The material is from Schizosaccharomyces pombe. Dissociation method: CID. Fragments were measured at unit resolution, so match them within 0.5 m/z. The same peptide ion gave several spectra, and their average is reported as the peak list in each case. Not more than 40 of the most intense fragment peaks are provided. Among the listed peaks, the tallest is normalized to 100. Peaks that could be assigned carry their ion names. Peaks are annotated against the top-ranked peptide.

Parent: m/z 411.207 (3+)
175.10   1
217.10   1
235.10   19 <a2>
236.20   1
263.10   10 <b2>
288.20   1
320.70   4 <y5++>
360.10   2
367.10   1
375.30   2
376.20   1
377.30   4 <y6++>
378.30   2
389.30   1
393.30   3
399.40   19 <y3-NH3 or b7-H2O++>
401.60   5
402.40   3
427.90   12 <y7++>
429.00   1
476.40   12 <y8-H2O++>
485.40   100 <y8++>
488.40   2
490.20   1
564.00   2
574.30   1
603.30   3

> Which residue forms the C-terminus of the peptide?
Arginine, symbol R.

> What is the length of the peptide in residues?
10 amino acid residues.

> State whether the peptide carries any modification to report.
Negative.

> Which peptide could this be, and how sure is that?
1) DFDTLSHLQR, probability 99%

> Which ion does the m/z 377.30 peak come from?
m/z 377.30 = y6++; the last 6 residues (LSHLQR), charge 2+.

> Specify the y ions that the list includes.
y5, y6, y7 and y8.

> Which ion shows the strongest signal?
It is y8++ at m/z 485.40: the last 8 residues (DTLSHLQR), charge 2+.